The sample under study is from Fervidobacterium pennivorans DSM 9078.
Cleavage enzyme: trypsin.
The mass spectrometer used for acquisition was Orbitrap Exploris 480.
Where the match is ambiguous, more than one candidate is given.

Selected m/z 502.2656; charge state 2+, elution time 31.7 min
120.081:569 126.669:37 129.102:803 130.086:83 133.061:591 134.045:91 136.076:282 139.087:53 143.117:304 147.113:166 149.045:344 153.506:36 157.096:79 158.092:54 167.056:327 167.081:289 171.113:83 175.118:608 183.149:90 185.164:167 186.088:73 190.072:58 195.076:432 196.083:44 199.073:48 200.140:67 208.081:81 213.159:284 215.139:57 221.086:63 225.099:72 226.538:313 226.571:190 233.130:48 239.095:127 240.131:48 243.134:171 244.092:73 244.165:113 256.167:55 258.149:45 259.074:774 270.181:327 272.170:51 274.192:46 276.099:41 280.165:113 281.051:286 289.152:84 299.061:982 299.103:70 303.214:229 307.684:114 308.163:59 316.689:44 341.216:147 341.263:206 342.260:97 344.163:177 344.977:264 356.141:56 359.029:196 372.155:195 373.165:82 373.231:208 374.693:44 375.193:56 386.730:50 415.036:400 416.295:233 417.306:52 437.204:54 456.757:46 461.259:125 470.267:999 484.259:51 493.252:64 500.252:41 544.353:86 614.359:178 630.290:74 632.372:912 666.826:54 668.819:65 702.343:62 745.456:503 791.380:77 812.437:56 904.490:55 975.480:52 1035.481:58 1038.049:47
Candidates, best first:
- (-17.03)-QM(+15.99)IESLKR (prob. 99%)
Intensity explained: 34%
Backbone bonds with an ion: 5 of 7
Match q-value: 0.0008
Source protein: Protein translocase subunit yajC (Ferpe_1761, H9UE71)
Location: 58-65
Species: Fervidobacterium pennivorans
Measured neutral mass: 1002.517 Da
Ions assigned:
y1-NH3	158.092
y1	175.118
b2-CH4SO	195.076
b2	259.074
y2	303.214
y5-H2O^2+	307.684
b3-CH4SO	308.163
y5^2+	316.689
a3	344.163
b3	372.155
y6^2+	373.231
y3	416.295
b4-CH4SO	437.204
precursor-CH4SO^2+	470.267
y5-H2O	614.359
y5	632.372
y6	745.456